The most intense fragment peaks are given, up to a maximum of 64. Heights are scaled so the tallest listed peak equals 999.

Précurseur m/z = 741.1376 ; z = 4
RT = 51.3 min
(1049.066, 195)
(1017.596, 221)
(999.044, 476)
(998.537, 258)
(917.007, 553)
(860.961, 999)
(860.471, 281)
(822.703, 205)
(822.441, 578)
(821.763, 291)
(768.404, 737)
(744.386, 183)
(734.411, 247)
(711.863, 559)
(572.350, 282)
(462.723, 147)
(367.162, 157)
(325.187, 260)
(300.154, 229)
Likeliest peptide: QAGIEPGPDTYLALLNAHAERGDIGQVR 90%
Modified residues: none
Calculated mass: 2960.5104 Da
Error: +3.7 ppm
Intensity explained: 59%
Cleavages seen: 8 of 27
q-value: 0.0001
Organism: Mus musculus
Order taken from the database: Q1-E5, P6-D9, A13-L14, N16-D23, I24-R28
What each peak is:
- 300.154: int GIE
- 367.162: int PGPD
- 572.350: y5
- 711.863: y13²⁺
- 768.404: y14²⁺
- 821.763: y23³⁺
- 860.471: y16²⁺
- 917.007: y17²⁺
- 998.537: y18²⁺
- 999.044: y18²⁺ isotope
- 1049.066: y19²⁺

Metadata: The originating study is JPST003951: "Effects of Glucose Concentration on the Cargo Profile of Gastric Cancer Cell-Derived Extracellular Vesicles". Sample: Mus musculus. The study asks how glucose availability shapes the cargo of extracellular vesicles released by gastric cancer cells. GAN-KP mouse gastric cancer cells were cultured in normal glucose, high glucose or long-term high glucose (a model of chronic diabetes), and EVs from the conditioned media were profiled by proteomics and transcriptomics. Recorded for this sample: strain: GAN-KP gastric cancer cells; material: extracellular vesicles from conditioned medium. Protease for the digest: trypsin. Instrument: Q Exactive.